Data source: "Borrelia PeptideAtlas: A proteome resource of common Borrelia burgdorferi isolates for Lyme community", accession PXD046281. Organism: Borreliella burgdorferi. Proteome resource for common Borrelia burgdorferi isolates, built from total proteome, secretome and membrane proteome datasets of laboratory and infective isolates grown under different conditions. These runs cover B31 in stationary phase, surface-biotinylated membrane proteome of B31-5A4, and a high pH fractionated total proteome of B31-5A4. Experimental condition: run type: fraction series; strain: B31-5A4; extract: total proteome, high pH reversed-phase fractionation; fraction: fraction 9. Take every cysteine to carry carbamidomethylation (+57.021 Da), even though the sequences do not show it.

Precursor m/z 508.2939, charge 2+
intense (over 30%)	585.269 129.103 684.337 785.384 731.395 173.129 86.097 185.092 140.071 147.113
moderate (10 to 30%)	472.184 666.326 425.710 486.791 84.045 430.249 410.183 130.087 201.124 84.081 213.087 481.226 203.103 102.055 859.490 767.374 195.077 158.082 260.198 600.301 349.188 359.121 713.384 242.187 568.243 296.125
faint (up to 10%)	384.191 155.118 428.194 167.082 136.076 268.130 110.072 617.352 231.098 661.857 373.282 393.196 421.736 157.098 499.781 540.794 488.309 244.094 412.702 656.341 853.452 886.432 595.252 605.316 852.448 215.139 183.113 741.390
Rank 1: RKENN[Deamidated]LLK [0.65]; RKEN[Deamidated]NLLK [0.25]
The peaks do not settle the modification site.
Measured neutral mass: 1014.573 Da
Annotation (top candidate):
| m/z | ion |
|---|---|
| 84.045 | imm(E-H2O) |
| 84.081 | imm(K-NH3) |
| 86.097 | imm(L/I) |
| 102.055 | imm(E) |
| 129.103 | y1-H2O |
| 130.087 | y1-NH3 |
| 147.113 | y1 |
| 242.187 | y2-H2O |
| 260.198 | y2 |
| 359.121 | int ENN[Deamidated] |
| 373.282 | y3 |
| 421.736 | y7-NH3(2+) |
| 430.249 | y7(2+) |
| 488.309 | y4 |
| 499.781 | precursor-NH3(2+) |
| 713.384 | y6-H2O |
| 731.395 | y6 |
| 859.490 | y7 |